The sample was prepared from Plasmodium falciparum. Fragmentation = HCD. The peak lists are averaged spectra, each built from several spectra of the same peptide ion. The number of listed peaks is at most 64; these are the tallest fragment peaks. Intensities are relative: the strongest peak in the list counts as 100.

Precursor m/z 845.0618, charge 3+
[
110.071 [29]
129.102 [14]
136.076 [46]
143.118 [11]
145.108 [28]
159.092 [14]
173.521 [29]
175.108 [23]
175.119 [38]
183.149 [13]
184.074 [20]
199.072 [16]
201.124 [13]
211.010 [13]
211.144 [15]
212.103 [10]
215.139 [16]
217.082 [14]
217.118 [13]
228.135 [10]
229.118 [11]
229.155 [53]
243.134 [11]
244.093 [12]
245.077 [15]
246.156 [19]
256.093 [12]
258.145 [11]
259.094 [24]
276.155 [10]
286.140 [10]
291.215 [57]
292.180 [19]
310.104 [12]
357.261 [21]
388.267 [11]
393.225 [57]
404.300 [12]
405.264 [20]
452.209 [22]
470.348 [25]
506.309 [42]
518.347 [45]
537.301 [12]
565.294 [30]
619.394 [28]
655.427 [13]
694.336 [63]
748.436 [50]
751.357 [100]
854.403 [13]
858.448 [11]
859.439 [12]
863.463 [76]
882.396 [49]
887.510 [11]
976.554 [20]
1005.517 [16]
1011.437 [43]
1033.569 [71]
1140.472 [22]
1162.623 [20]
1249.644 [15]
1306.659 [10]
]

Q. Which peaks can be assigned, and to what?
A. 175.119: y1+ +R; 246.156: y2+ +A; 393.225: y3+ +F; 506.309: y4+ +I; 619.394: y5+ +L; 748.436: y6+ +E; 863.463: y7+ +D; 976.554: y8+ +L; 1033.569: y9+ +G; 1249.644: y11+ +SE; 1306.659: y12+ +G; 292.180: b1+ +(itraq4)-F; 452.209: b2+ +C(cam); 565.294: b3+ +L; 694.336: b4+ +E; 751.357: b5+ +G; 882.396: b6+ +M; 1011.437: b7+ +E; 537.301: a3+; 854.403: a6+; 199.072: int. ES-H2O; 201.124: int. LD-CO; 215.139: int. LE-CO; 217.082: int. ES; 229.118: int. LD; 243.134: int. LE; 245.077: int. DE; 259.094: int. EE; 286.140: int. GLD; 145.108: cleaved tag

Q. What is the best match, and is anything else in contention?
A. (itraq4)-FC(cam)LEGMEESGSEGLDELIFAR
Certainty: 0.99

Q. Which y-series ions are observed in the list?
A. y1, y2, y3, y4, y5, y6, y7, y8, y9, y11 and y12.

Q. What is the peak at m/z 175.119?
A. m/z 175.119, ion y1+, the last residue (R), charge 1+.